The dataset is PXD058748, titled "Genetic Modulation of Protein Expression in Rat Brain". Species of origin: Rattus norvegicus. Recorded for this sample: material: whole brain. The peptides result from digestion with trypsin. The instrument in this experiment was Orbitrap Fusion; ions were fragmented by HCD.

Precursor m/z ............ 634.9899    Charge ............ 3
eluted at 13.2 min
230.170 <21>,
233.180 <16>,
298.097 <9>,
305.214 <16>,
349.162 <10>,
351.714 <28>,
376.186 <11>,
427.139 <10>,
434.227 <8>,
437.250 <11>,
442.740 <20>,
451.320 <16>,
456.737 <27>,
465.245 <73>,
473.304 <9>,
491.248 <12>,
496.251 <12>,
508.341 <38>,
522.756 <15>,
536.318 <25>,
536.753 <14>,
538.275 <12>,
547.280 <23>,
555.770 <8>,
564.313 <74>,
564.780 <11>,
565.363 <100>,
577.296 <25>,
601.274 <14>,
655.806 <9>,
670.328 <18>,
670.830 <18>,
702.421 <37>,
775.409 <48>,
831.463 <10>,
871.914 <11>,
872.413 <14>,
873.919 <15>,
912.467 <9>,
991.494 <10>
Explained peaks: 451.320 [y1 +K(tmtpro)] | 508.341 [y2 +G] | 565.363 [y3 +G] | 702.421 [y4 +H] | 351.714 [y4^2+] | 831.463 [y5 +E] | 991.494 [y6 +C(cam)] | 496.251 [y6^2+] | 564.780 [y7^2+ +H] | 670.328 [y9^2+ +PN] | 465.245 [b1 +(tmtpro)-C(cam)] | 564.313 [b2 +V] | 775.409 [b4 +PN] | 912.467 [b5 +H] | 456.737 [b5^2+] | 536.753 [b6^2+ +C(cam)] | 601.274 [b7^2+ +E] | 555.770 [y7-18^2+] | 437.250 [a1] | 536.318 [a2] | 298.097 [internal HC(cam)] | 349.162 [internal PNH] | 427.139 [internal HC(cam)E] | 305.214 [whole tag] | 670.830 [y9^2+ isotope]
Likeliest peptide: (tmtpro)-C(cam)VPNHC(cam)EHGGK(tmtpro)
Certainty: 99%
Formula: C67[13C]14H129N21[15N]4O23S2 | Calculated monoisotopic mass: 1901.9486 Da | Precursor mass error: -0.4 ppm | Matched intensity: 74% | Bond coverage: 9 of 10 | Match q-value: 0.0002 | Organism: Rattus norvegicus | Neutral mass: 1901.948 Da